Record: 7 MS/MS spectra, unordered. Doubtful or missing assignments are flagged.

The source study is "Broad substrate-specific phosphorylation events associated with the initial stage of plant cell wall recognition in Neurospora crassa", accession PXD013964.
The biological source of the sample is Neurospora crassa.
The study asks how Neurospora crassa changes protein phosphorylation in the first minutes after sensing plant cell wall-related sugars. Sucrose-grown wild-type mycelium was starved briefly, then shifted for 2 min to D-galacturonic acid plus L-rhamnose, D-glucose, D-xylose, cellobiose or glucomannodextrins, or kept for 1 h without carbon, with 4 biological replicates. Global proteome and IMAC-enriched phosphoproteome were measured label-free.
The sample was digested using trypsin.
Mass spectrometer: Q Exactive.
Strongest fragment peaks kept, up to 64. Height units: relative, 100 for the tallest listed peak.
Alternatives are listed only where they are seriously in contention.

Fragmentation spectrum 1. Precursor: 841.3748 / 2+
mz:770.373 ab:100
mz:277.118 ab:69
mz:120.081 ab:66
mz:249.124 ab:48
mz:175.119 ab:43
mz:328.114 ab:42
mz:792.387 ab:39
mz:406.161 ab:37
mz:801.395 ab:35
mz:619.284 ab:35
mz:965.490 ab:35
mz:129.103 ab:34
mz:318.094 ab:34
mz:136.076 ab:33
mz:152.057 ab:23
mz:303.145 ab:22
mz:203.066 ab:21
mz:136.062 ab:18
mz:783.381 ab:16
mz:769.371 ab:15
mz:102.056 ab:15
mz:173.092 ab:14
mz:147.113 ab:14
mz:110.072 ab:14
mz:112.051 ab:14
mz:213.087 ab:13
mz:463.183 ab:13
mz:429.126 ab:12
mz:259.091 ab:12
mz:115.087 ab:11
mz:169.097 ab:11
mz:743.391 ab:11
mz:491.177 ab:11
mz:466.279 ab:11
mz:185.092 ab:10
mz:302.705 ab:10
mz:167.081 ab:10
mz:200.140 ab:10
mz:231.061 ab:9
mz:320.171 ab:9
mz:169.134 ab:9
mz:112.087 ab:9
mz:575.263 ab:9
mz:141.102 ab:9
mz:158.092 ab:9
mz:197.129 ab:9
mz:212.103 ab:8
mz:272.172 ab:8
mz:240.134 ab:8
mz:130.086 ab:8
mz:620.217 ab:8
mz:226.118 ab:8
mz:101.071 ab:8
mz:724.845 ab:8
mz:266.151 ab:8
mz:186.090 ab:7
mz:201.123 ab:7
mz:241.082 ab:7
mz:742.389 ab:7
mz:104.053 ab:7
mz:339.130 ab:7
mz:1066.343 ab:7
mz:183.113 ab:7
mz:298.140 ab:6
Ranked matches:
1. YRETS(+79.97)PVSFGMTAR [more likely than not, 80%]
2. YRET(+79.97)SPVSFGMTAR [less likely, 10%]
Source protein: Ribosome biogenesis protein Kri1 (NCU06409, Q7RWE9)
Measured neutral mass: 1680.735 Da
Ions assigned, taking the likeliest candidate:
175.119,y1
769.371,y7
965.490,y9
320.171,b2
158.092,y1-NH3
303.145,b2-NH3
619.284,b5-H3PO4
792.387,prec-H3PO4 2+
102.056,imm E
104.053,imm M
112.087,imm R-NH3
120.081,imm F
136.076,imm Y

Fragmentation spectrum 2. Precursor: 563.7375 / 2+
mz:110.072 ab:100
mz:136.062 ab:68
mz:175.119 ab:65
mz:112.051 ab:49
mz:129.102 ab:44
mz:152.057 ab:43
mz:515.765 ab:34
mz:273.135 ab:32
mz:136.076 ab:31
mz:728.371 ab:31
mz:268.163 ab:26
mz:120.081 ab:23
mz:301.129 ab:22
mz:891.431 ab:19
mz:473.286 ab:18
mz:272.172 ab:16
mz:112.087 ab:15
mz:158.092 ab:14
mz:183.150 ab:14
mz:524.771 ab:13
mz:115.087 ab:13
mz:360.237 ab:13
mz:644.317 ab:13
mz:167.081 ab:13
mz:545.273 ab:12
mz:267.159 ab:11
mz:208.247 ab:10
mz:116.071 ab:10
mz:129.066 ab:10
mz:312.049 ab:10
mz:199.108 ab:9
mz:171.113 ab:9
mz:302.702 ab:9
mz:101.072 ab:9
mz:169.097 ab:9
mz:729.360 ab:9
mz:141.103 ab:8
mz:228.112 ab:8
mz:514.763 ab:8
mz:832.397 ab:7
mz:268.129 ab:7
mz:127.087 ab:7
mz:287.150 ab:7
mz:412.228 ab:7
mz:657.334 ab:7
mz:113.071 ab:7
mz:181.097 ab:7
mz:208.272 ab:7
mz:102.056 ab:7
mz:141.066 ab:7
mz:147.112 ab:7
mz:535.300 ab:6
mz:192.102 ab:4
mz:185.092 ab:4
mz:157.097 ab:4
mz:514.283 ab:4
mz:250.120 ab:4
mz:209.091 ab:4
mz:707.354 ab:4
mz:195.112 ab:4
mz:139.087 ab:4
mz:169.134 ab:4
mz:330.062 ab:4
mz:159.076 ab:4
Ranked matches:
1. HYAS(+79.97)DANLR [almost certain, 99%]
Calculated monoisotopic mass: 1125.4604 Da
Source protein: Uncharacterized protein (NCU00545, Q7SFA3)
Measured neutral mass: 1125.460 Da
Stretches of unproven order: H1-Y2, A3-D5, A6-L8
Ions assigned:
175.119,y1
473.286,y4
301.129,b2
158.092,y1-NH3
657.334,y6-H3PO4
728.371,y7-H3PO4
891.431,y8-H3PO4
273.135,a2
110.072,imm H
112.087,imm R-NH3
136.076,imm Y

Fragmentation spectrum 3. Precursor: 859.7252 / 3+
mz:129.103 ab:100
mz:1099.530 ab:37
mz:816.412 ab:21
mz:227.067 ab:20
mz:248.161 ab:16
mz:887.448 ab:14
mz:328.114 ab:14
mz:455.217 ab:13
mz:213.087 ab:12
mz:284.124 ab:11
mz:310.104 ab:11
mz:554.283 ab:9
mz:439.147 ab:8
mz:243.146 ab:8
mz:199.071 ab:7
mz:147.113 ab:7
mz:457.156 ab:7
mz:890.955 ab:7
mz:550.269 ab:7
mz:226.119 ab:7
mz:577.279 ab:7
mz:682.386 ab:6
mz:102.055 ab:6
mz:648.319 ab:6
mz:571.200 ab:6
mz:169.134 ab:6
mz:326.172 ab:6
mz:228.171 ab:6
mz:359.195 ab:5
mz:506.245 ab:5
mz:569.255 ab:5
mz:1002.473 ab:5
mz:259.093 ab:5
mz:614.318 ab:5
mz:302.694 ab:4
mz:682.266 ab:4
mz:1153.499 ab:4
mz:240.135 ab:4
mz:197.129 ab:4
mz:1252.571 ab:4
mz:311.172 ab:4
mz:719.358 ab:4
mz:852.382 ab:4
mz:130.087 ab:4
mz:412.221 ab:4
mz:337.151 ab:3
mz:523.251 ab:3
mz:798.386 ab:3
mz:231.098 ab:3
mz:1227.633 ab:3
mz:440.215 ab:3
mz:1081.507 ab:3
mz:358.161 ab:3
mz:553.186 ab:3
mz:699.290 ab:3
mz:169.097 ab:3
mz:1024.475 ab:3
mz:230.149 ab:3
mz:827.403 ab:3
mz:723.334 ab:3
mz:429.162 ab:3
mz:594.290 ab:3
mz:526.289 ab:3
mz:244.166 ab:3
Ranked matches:
1. (+42.01)-S(+79.97)DTENKPVEEVKPDAPAAAEETK [more likely than not, 65%]
2. (+42.01)-SDT(+79.97)ENKPVEEVKPDAPAAAEETK [less likely, 35%]
Source protein: Ran-specific GTPase-activating protein 1 (NCU00443, U9W553)
Measured neutral mass: 2576.154 Da
Ions assigned, taking the likeliest candidate:
147.113,y1
248.161,y2
506.245,y4
577.279,y5
648.319,y6
719.358,y7
816.412,y8
887.448,y9
1002.473,y10
1099.530,y11
550.269,y11 2+
1227.633,y12
614.318,y12 2+
890.955,y17 2+
129.103,y1-H2O
130.087,y1-NH3
230.149,y2-H2O
359.195,y3-H2O
1081.507,y11-H2O
227.067,b2-H3PO4
328.114,b3-H3PO4
457.156,b4-H3PO4
571.200,b5-H3PO4
699.290,b6-H3PO4
439.147,b7-NH3 2+
1153.499,b10-H3PO4
1252.571,b11-H3PO4
169.097,AP internal
169.134,PV-CO internal
197.129,PV internal
213.087,PD internal
228.171,VK internal
231.098,TE internal
240.135,APA internal
243.146,NK internal
259.093,EE internal
284.124,PDA internal
311.172,APAA internal
326.172,PVE internal
358.161,VEE internal
412.221,KPDA internal
440.215,PAAAE internal
455.217,PVEE internal
523.251,PDAPAA internal
554.283,PVEEV internal
569.255,PAAAEE internal
102.055,imm E

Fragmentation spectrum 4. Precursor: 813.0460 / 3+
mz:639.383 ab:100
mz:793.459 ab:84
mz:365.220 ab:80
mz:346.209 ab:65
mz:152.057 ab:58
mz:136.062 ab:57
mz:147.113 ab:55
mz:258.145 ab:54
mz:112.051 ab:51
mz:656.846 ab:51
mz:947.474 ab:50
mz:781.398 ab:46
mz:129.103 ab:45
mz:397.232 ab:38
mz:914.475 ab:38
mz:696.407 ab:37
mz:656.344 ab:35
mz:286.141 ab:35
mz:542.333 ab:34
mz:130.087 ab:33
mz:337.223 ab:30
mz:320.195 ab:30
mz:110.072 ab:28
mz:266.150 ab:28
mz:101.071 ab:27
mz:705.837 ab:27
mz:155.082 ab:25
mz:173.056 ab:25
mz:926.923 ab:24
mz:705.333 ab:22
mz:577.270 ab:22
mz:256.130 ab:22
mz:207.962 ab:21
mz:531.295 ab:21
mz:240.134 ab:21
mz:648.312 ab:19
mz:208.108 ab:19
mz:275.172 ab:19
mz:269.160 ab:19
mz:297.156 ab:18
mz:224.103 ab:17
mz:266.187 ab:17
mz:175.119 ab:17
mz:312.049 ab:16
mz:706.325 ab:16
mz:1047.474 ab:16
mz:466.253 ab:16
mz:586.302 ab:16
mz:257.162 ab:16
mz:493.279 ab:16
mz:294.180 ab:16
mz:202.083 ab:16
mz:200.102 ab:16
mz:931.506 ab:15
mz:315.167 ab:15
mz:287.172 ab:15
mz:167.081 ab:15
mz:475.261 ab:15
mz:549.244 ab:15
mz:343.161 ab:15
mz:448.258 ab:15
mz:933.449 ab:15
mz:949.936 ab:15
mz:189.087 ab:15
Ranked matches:
1. DGLGPEQHVNGTGQSS(+79.97)PGPPVAQK [more likely than not, 65%]
2. DGLGPEQHVNGTGQS(+79.97)SPGPPVAQK [less likely, 20%]
3. DGLGPEQHVNGT(+79.97)GQSSPGPPVAQK [less likely, 15%]
Source protein: U4/U6 snRNA-associated-splicing factor PRP24 (NCU09048, Q7S1V1)
Measured neutral mass: 2436.116 Da
Ions assigned, taking the likeliest candidate:
147.113,y1
275.172,y2
346.209,y3
542.333,y5
639.383,y6
320.195,y6 2+
696.407,y7
793.459,y8
397.232,y8 2+
173.056,b2
286.141,b3
343.161,b4
933.449,b9
129.103,y1-H2O
130.087,y1-NH3
257.162,y2-H2O
475.261,y10-H3PO4 2+
258.145,a3
315.167,a4
294.180,PPV internal
365.220,PPVA internal
448.258,PGPPV internal
493.279,PPVAQ internal
705.333,PEQHVN internal
101.071,imm Q
110.072,imm H

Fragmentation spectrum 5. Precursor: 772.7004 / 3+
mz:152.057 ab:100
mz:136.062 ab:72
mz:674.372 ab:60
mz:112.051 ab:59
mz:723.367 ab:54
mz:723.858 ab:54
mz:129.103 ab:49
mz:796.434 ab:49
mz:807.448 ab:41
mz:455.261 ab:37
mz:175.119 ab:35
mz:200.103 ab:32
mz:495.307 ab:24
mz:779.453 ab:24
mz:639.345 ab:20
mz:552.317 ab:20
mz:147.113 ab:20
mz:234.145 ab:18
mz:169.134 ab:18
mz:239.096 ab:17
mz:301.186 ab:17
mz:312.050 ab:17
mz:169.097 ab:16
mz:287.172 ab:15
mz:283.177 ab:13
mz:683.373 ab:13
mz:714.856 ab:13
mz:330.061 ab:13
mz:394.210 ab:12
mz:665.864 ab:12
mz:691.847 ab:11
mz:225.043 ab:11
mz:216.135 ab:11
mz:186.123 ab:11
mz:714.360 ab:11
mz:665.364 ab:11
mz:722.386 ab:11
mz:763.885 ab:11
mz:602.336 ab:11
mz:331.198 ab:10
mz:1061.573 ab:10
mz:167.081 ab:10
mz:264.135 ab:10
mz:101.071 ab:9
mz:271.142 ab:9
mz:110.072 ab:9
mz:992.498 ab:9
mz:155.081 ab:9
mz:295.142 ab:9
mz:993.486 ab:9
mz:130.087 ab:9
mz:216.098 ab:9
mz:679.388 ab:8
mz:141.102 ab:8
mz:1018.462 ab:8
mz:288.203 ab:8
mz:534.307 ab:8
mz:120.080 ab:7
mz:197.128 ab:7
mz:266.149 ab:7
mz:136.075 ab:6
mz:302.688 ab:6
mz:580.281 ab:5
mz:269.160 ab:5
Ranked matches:
1. GRLPAPSQPVS(+79.97)QPTT(+79.97)PSPGPGK [more likely than not, 70%]
2. GRLPAPSQPVS(+79.97)QPT(+79.97)TPSPGPGK [less likely, 10%]
Source protein: non-specific serine/threonine protein kinase (stk-38, Q7SBC1)
Measured neutral mass: 2315.079 Da
Ions assigned, taking the likeliest candidate:
147.113,y1
301.186,y3
455.261,y5
639.345,y7
1018.462,y10
495.307,b5
679.388,b7
807.448,b8
129.103,y1-H2O
130.087,y1-NH3
186.123,y2-H2O
283.177,y3-H2O
722.386,y8-H3PO4
779.453,a8
101.071,imm Q

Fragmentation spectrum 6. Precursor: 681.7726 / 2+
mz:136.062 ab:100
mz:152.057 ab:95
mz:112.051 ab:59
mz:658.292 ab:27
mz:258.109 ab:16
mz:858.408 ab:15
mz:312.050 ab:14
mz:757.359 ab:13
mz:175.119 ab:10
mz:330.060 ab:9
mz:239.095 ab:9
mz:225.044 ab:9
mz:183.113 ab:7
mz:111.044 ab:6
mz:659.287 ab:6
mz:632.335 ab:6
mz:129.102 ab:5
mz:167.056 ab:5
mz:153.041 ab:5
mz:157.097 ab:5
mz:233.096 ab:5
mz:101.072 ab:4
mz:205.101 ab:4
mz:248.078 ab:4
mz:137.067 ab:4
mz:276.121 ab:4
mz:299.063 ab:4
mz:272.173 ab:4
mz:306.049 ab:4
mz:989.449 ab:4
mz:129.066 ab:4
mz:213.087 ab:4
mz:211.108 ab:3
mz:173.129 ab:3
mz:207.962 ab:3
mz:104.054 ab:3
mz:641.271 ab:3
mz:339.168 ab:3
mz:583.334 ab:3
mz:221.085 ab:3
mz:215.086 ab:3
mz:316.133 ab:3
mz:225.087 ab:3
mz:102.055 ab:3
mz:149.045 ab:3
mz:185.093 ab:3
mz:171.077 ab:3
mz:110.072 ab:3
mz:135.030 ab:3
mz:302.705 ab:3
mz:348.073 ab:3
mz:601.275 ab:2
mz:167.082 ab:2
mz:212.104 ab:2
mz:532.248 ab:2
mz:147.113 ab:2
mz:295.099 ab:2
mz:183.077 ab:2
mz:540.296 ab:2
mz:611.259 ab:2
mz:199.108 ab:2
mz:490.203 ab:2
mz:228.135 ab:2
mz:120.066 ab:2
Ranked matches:
1. SSTMTVGS(+79.97)NNER [almost certain, 99%]
Calculated monoisotopic mass: 1361.5283 Da
Source protein: CAP-Gly domain-containing protein (NCU07400, Q7S1L4)
Measured neutral mass: 1361.531 Da
Stretches of unproven order: S1-T3, M4-S8, N9-E11
Ions assigned:
175.119,y1
532.248,y4
276.121,b3
601.275,y5-H3PO4
658.292,y6-H3PO4
757.359,y7-H3PO4
858.408,y8-H3PO4
989.449,y9-H3PO4
258.109,b3-H2O
490.203,b5-H2O
102.055,imm E
104.054,imm M

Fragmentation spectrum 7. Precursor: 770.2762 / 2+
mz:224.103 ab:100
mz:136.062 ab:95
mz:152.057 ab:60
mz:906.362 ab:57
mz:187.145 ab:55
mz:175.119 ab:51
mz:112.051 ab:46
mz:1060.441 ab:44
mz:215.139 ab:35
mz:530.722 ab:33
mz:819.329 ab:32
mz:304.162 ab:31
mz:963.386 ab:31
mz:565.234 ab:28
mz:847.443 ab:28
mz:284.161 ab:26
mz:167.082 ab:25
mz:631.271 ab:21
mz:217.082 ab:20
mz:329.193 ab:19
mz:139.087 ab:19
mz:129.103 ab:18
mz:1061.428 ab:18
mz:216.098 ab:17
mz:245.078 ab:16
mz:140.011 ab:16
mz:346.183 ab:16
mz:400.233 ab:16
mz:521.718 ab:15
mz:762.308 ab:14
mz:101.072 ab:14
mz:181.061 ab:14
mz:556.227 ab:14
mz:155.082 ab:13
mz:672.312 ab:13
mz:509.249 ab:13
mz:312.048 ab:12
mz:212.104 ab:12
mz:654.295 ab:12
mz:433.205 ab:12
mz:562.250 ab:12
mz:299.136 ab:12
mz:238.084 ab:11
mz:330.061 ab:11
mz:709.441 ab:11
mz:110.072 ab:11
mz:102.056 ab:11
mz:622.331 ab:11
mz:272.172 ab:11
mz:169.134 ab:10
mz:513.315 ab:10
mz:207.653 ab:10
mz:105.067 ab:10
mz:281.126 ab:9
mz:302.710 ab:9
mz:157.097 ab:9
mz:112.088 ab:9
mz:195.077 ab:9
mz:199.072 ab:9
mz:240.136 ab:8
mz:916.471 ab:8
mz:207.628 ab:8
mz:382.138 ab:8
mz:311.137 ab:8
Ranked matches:
1. TLS(+79.97)PGSGMS(+79.97)EEER [almost certain, 98%]
Calculated monoisotopic mass: 1538.5361 Da
Source protein: Uncharacterized protein (NCU00541, V5IQL3)
Measured neutral mass: 1538.538 Da
Stretches of unproven order: T1-L2, P4-S9
Ions assigned:
175.119,y1
304.162,y2
433.205,y3
562.250,y4
215.139,b2
382.138,b3
631.271,y5-H3PO4
762.308,y6-H3PO4
819.329,y7-H3PO4
906.362,y8-H3PO4
963.386,y9-H3PO4
1060.441,y10-H3PO4
530.722,y10-H3PO4 2+
284.161,b3-H3PO4
187.145,a2
299.136,PGSG internal
102.056,imm E
112.088,imm R-NH3